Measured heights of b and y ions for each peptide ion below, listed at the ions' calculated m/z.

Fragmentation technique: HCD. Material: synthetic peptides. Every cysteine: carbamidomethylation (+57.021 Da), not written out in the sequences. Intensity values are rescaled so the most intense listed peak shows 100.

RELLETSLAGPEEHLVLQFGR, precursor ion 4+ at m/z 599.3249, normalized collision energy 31
[175.119,19] y1+
[379.209,12] y3+
[399.235,12] b3+
[485.285,12] y8++
[507.267,23] y4+
[512.319,54] b4+
[614.328,10] y10++
[620.352,36] y5+
[641.362,52] b5+
[662.854,45] y11++
[691.365,72] y12++
[719.420,48] y6+
[726.883,100] y13++
[742.409,14] b6+
[783.425,23] y14++
[826.941,10] y15++
[829.441,49] b7+
[832.504,38] y7+
[942.525,13] b8+
[969.563,22] y8+

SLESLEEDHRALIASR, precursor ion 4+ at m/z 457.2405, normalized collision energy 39
[175.119,20] y1+
[201.123,14] b2+
[262.151,3] y2+
[308.523,1] y8+++
[330.166,2] b3+
[333.188,11] y3+
[393.751,5] y7++
[417.198,2] b4+
[446.272,9] y4+
[462.280,100] y8++
[519.794,8] y9++
[559.356,5] y5+
[580.308,1] y15+++
[584.315,19] y10++
[630.393,15] y6+
[648.836,35] y11++
[705.378,9] y12++
[748.894,8] y13++
[813.416,2] y14++

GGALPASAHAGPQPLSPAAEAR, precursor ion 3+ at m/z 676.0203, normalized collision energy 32
[115.050,1] b2+
[175.119,5] y1+
[186.087,43] b3+
[246.156,11] y2+
[299.171,11] b4+
[307.666,6] y6++
[351.182,2] y7++
[375.199,2] y3+
[396.224,1] b5+
[446.236,3] y4+
[456.251,5] y9++
[517.273,6] y5+
[558.283,2] b13++
[614.326,34] y6+
[701.358,42] y7+
[701.365,42] y14++
[736.884,3] y15++
[780.400,9] y16++
[814.442,5] y8+
[815.918,5] y17++
[833.426,1] b10+
[864.445,100] y18++
[890.448,1] b11+
[911.495,38] y9+
[920.987,1] y19++
[1039.553,1] y10+
[1115.559,5] b13+
[1136.606,15] y11+
[1193.627,32] y12+
[1264.664,18] y13+
[1401.723,2] y14+

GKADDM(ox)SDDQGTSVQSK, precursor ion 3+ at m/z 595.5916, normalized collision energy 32
[147.113,8] y1+
[186.124,27] b2+
[234.145,33] y2+
[257.161,6] b3+
[274.656,2] y5++
[317.629,8] b6++
[325.179,5] y6++
[361.145,2] b7++
[362.203,33] y3+
[372.188,18] b4+
[417.719,2] y8++
[418.658,8] b8++
[461.272,27] y4+
[476.172,19] b9++
[487.215,20] b5+
[540.201,3] b10++
[548.304,65] y5+
[568.712,5] b11++
[619.236,1] b12++
[634.250,16] b6+
[649.352,33] y6+
[662.752,1] b13++
[706.373,100] y7+
[721.282,12] b7+
[834.432,6] y8+
[836.309,27] b8+
[949.458,7] y9+
[951.336,29] b9+
[1079.395,5] b10+
[1136.416,3] b11+

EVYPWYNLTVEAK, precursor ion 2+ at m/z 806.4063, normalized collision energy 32
[147.113,10] y1+
[218.150,28] y2+
[229.118,78] b2+
[347.193,14] y3+
[392.182,6] b3+
[446.261,15] y4+
[489.234,1] b4+
[547.309,24] y5+
[610.819,100] y10++
[660.393,16] y6+
[675.314,4] b5+
[692.351,27] y11++
[774.436,41] y7+
[937.499,87] y8+
[1123.578,47] y9+
[1166.552,2] b9+
[1220.631,99] y10+
[1383.694,11] y11+

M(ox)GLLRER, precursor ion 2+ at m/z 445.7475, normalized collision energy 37
[175.119,100] y1+
[205.064,15] b2+
[287.177,12] y4++
[304.162,26] y2+
[318.148,10] b3+
[343.719,13] y5++
[372.230,70] y6++
[460.263,5] y3+
[573.347,10] y4+
[686.431,4] y5+
[716.376,3] b6+
[743.452,6] y6+

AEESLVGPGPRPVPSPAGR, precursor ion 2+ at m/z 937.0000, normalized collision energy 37
[175.119,95] y1+
[201.087,100] b2+
[330.130,40] b3+
[400.230,31] y4+
[417.162,57] b4+
[530.246,22] b5+
[584.315,61] y6+
[594.336,21] y12++
[622.847,46] y13++
[672.381,15] y14++
[772.439,70] y16++
[780.436,100] y8+
[836.960,35] y17++
[1093.564,20] b11+
[1190.616,14] b12+
[1473.770,17] b15+
[1698.881,21] b18+

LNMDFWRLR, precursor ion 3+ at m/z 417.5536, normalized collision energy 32
[175.119,39] y1+
[222.656,3] y3++
[228.134,8] b2+
[288.203,11] y2+
[315.695,5] y4++
[389.230,100] y5++
[444.304,3] y3+
[446.743,23] y6++
[512.263,47] y7++
[569.285,85] y8++
[630.383,3] y4+
[777.452,4] y5+
[892.479,4] y6+
[963.451,2] b7+

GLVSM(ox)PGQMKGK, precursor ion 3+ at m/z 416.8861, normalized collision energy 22
[147.113,2] y1+
[171.113,19] b2+
[204.134,2] y2+
[270.181,3] b3+
[332.229,1] y3+
[357.213,1] b4+
[373.205,9] y7++
[446.723,11] y8++
[463.270,1] y4+
[490.239,49] y9++
[539.773,100] y10++
[551.773,1] b11++
[591.328,1] y5+
[596.315,1] y11++
[601.301,1] b6+
[648.350,2] y6+
[745.403,27] y7+
[892.438,1] y8+
[979.470,1] y9+

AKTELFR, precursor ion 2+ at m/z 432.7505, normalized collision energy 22
[175.119,2] y1+
[200.139,35] b2+
[301.187,4] b3+
[322.187,2] y2+
[397.232,11] y6++
[430.230,2] b4+
[435.271,5] y3+
[543.314,1] b5+
[564.314,13] y4+
[665.362,100] y5+

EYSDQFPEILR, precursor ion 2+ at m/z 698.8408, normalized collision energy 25
[175.119,5] y1+
[288.203,9] y2+
[293.113,9] b2+
[314.195,1] y5++
[380.145,2] b3+
[387.729,1] y6++
[401.287,5] y3+
[451.758,1] y7++
[495.172,2] b4+
[509.272,1] y8++
[530.330,4] y4+
[552.788,3] y9++
[623.231,4] b5+
[627.382,100] y5+
[634.320,2] y10++
[770.299,6] b6+
[774.451,43] y6+
[867.352,1] b7+
[902.509,13] y7+
[996.395,1] b8+
[1017.536,11] y8+
[1104.568,32] y9+
[1109.479,1] b9+
[1222.563,1] b10+
[1267.632,1] y10+

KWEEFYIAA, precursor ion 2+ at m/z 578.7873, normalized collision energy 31
[161.092,76] y2+
[274.176,4] y3+
[315.182,3] b2+
[360.671,1] b5++
[437.239,1] y4+
[442.203,3] b6++
[444.224,4] b3+
[573.267,9] b4+
[720.335,48] b5+
[883.398,100] b6+
[996.483,37] b7+
[1067.520,2] b8+

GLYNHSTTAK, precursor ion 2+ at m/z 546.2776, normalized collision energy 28
[147.113,32] y1+
[171.113,14] b2+
[334.176,20] b3+
[379.693,25] y7++
[461.225,100] y8++
[507.277,30] y5+
[644.336,39] y6+
[758.379,27] y7+
[921.442,39] y8+
[945.442,19] b9+

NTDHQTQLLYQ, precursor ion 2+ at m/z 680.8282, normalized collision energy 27
[147.076,70] y1+
[310.140,89] y2+
[413.178,11] b7++
[423.224,6] y3+
[468.184,5] b4+
[469.720,20] b8++
[526.262,8] b9++
[536.308,2] y4+
[596.242,8] b5+
[697.290,7] b6+
[825.349,29] b7+
[938.433,70] b8+
[1051.517,100] b9+
[1214.580,23] b10+